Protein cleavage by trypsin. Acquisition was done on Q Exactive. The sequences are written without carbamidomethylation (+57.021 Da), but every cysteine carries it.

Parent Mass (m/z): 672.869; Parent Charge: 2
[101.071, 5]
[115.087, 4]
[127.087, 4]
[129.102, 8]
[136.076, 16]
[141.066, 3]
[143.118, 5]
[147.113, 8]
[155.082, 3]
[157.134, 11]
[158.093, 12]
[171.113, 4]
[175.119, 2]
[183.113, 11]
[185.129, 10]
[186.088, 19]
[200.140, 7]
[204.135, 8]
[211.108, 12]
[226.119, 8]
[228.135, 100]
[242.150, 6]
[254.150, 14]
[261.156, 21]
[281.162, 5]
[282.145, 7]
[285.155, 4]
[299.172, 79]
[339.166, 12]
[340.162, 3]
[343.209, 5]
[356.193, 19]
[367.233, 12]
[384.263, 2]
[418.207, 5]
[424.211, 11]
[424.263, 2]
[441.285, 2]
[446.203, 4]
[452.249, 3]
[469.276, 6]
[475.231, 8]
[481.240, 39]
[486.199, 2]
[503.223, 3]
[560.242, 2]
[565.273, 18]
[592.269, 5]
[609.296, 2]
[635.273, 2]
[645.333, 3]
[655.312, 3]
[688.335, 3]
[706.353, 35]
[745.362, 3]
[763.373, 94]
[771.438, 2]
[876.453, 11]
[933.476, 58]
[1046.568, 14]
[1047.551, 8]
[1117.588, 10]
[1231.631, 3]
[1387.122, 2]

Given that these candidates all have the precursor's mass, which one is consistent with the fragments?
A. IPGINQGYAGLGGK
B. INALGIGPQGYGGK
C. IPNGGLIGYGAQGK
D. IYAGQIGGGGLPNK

B fits best. Matches among the b and y ions: 4 for A, 16 for B, 3 for C and 3 for D.

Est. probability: 99%
Peak annotations: 147.113 y1 +K; 204.135 y2 +G; 261.156 y3 +G; 424.211 y4 +Y; 481.240 y5 +G; 609.296 y6 +Q; 706.353 y7 +P; 763.373 y8 +G; 876.453 y9 +I; 933.476 y10 +G; 1046.568 y11 +L; 1117.588 y12 +A; 1231.631 y13 +N; 228.135 b2 +IN; 299.172 b3 +A; 469.276 b5 +LG; 129.102 y1-H2O; 592.269 y6-NH3; 211.108 b2-NH3; 281.162 b3-H2O; 282.145 b3-NH3; 452.249 b5-NH3; 200.140 a2; 441.285 a5; 127.087 GP-CO internal; 143.118 LG-CO internal; 155.082 GP internal; 157.134 AL-CO internal; 158.093 NA-CO internal; 171.113 LG internal; 185.129 AL internal; 186.088 NA internal; 226.119 PQ internal; 242.150 ALG internal; 340.162 GPQG internal; 356.193 NALG internal; 446.203 PQGY internal; 503.223 PQGYG internal; 560.242 PQGYGG internal; 101.071 imm Q; 136.076 imm Y